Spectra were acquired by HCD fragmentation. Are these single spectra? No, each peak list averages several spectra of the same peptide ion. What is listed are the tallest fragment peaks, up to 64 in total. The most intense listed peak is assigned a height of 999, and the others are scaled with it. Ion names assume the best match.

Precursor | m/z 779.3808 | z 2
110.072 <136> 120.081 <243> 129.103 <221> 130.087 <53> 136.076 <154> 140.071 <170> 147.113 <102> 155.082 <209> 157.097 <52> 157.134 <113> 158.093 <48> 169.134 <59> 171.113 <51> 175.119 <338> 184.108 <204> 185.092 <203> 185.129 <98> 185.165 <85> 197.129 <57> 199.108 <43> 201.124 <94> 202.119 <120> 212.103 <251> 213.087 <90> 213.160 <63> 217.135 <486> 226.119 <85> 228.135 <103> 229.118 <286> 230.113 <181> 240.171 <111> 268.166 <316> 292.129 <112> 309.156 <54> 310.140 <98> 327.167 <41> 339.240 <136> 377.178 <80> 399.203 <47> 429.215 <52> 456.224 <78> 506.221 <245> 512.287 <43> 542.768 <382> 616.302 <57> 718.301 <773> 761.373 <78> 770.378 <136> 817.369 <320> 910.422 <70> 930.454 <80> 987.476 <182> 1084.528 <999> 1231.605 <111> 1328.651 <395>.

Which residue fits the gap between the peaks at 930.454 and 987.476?
Gap 57.022: glycine (G), residue mass 57.021.

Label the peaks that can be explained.
175.119 = y1+; 377.178 = y3+; 506.221 = y4+; 718.301 = y6+; 817.369 = y7+; 930.454 = y8+; 987.476 = y9+; 1084.528 = y10+; 542.768 = y10++; 1231.605 = y11+; 616.302 = y11++; 1328.651 = y12+; 230.113 = b2+; 327.167 = b3+; 158.093 = y1-NH3+; 212.103 = b2-H2O+; 213.087 = b2-NH3+; 309.156 = b3-H2O+; 310.140 = b3-NH3+; 456.224 = b4-H2O+; 202.119 = a2+; 770.378 = precursor-H2O++; 155.082 = int(PG); 169.134 = int(VP-CO); 171.113 = int(GI); 185.165 = int(IV-CO); 197.129 = int(VP); 199.108 = int(TP); 213.160 = int(IV); 268.166 = int(PGI); 399.203 = int(PFPG); 512.287 = int(PFPGI); 120.081 = imm F

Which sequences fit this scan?
1) QTPFPGIVPDESDR: very strong

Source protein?
Cyclic di-GMP-binding protein (bcsB, P37652), residues 634 to 647.

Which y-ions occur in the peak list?
y1, y3, y4, y6, y7, y8, y9, y10, y11 and y12.

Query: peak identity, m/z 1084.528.
For m/z 1084.528, the assignment is y10+: the last 10 residues (PGIVPDESDR), charge 1+.